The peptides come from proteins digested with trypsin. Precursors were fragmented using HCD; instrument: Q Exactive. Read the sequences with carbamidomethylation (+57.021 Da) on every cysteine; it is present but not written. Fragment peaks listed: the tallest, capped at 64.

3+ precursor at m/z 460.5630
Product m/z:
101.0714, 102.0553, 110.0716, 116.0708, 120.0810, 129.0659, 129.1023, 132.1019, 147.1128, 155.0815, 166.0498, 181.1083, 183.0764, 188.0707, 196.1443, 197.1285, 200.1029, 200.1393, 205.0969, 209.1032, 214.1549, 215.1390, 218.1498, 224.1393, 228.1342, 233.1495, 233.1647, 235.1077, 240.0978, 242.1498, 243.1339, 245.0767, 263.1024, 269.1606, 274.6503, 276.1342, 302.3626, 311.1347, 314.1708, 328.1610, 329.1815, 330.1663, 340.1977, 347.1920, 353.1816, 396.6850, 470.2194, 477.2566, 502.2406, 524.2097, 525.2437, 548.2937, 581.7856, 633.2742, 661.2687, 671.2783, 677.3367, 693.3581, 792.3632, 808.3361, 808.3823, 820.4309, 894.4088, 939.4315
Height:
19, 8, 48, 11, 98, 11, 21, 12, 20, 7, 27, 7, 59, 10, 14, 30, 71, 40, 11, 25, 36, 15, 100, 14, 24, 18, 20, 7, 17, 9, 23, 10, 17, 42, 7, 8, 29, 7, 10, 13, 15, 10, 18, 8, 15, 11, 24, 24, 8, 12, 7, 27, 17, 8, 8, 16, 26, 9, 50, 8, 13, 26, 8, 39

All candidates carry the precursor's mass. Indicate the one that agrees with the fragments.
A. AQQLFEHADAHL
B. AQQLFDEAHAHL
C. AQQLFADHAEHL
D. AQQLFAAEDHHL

B, i.e. AQQLFDEAHAHL. b and y ions that find a matching peak: 9 for A, 13 for B, 8 for C and 8 for D.

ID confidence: 99%
What each peak is: 101.0714 (immonium Q), 102.0553 (immonium E), 110.0716 (immonium H), 120.0810 (immonium F), 132.1019 (y1), 181.1083 (AH-CO internal), 183.0764 (b2-NH3), 200.1029 (b2), 209.1032 (AH internal), 214.1549 (QL-CO internal), 235.1077 (FD-CO internal), 242.1498 (QL internal), 245.0767 (DE internal), 263.1024 (FD internal), 269.1606 (y2), 274.6503 (y5++), 311.1347 (b3-NH3), 328.1610 (b3), 330.1663 (y6-H2O++), 340.1977 (y3), 396.6850 (y7++), 470.2194 (y8++), 477.2566 (y4), 548.2937 (y5), 581.7856 (y10-H2O++), 677.3367 (y6), 792.3632 (y7), 939.4315 (y8)